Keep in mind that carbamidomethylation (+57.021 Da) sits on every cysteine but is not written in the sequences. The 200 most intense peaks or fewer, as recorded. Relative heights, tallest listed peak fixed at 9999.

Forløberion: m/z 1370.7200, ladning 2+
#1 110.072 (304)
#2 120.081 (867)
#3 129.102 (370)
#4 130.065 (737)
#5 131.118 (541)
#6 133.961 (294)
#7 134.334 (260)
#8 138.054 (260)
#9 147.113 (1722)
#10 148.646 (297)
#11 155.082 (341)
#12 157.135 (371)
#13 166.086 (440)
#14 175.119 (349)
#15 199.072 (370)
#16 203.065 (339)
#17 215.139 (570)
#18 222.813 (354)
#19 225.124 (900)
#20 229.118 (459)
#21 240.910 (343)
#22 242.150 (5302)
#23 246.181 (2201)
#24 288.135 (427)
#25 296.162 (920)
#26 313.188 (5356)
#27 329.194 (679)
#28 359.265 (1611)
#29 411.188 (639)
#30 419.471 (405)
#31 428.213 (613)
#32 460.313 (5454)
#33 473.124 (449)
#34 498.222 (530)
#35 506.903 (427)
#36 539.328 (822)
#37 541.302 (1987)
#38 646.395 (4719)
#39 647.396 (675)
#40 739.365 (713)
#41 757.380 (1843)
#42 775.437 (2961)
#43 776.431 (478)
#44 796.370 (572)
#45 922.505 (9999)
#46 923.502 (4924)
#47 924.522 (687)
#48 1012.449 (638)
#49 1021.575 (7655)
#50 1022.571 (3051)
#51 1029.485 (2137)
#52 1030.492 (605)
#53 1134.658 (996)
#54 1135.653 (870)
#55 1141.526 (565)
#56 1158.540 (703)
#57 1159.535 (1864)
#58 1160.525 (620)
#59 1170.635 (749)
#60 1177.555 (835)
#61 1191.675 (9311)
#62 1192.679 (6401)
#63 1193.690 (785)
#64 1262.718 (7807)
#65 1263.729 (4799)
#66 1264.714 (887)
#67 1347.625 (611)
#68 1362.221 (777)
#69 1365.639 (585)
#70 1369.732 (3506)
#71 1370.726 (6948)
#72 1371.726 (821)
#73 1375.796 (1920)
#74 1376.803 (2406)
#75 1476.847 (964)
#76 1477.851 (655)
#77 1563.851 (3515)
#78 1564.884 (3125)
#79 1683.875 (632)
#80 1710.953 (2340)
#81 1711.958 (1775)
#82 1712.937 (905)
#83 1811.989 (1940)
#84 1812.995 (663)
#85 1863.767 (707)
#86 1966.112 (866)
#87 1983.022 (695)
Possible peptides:
#1 IQALDSEGNTFSTLAGLVFEWTIVK isolated at M+1	0.85
Formula: C126H195N29O39
Theoretical neutral mass: 2738.4167 Da
Explained intensity: 75%
Backbone bonds with an ion: 19 of 24
Protein match: Nuclear pore membrane glycoprotein 210 (NUP210, Q8TEM1)
Protein positions: 139-163
Protein's organism: Homo sapiens
Measured neutral mass: 2739.425 Da (M+1 peak)
Order not shown by the fragments: I1-Q2, L4-D5, S6-E7, G8-N9, F11-S12
Fragment assignments: 120.081 = F immonium; 129.102 = y1-H2O+; 147.113 = y1+; 203.065 = int DS; 215.139 = int TL; 225.124 = b2-NH3+; 229.118 = int LD; 242.150 = b2+; 246.181 = y2+; 288.135 = int WT; 296.162 = b3-NH3+; 313.188 = b3+; 359.265 = y3+; 428.213 = int QALD; 460.313 = y4+; 541.302 = b5+; 646.395 = y5+; 647.396 = y5+ M+1; 739.365 = b7-H2O+; 757.380 = b7+; 775.437 = y6+; 922.505 = y7+; 923.502 = y7+ M+1; 1012.449 = b10-NH3+; 1021.575 = y8+; 1022.571 = y8+ M+1; 1029.485 = b10+; 1030.492 = b10+ M+1; 1134.658 = y9+; 1135.653 = y9+ M+1; 1158.540 = b11-H2O+; 1159.535 = b11-NH3+; 1191.675 = y10+; 1192.679 = y10+ M+1; 1193.690 = y10+ M+2; 1262.718 = y11+; 1263.729 = y11+ M+1; 1347.625 = b13-NH3+; 1375.796 = y12+; 1376.803 = y12+ M+1; 1476.847 = y13+; 1477.851 = y13+ M+1; 1710.953 = y15+; 1711.958 = y15+ M+1; 1811.989 = y16+; 1812.995 = y16+ M+1

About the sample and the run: The sample originates from Homo sapiens. Protein cleavage by trypsin. Tandem mass spectra were obtained by HCD.